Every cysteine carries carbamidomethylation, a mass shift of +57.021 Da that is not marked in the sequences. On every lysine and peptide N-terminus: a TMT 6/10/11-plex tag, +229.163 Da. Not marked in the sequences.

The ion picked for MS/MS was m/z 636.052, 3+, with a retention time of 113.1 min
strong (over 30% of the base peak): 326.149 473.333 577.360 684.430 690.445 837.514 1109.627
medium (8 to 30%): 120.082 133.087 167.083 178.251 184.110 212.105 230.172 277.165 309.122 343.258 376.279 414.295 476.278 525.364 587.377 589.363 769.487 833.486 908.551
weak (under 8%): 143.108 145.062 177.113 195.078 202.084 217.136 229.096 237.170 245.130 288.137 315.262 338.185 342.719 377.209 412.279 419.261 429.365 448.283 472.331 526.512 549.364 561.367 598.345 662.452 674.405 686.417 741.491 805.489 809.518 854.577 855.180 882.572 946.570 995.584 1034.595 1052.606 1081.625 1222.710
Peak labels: y1 (376.279) | y2 (473.333) | y2(2+) (237.170) | y3 (587.377) | y4 (684.430) | y4(2+) (342.719) | b1 (343.258) | b2 (414.295) | b3 (577.360) | b4 (690.445) | b5 (837.514) | b6 (908.551) | b7 (995.584) | b8 (1052.606) | b9 (1109.627) | b10 (1222.710) | y6-NH3(2+) (419.261) | b8-H2O (1034.595) | a1 (315.262) | a3 (549.364) | a4 (662.452) | a5 (809.518) | int. SG (145.062) | int. PN-CO (184.110) | int. SGG (202.084) | int. PN (212.105) | imm(F) (120.082) | tag ion (230.172)
Plausible peptides:
1) IAYLFASGGIPNPK, almost certain
Modifications: only the fixed ones; Calculated mass: 1905.1130 Da; Matched intensity: 68%; Precursor neutral mass: 1905.134 Da; Order not fixed by the main ion series: none

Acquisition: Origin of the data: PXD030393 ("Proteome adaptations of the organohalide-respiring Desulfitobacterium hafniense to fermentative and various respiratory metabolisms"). This one is from Desulfitobacterium hafniense DCB-2. Conditions of this sample: strain: DCB-2; material: cells; extract: OFF-Gel peptide fraction; fraction: 12. Cleaved with trypsin. Instrument: Orbitrap Fusion Lumos; fragmentation: HCD.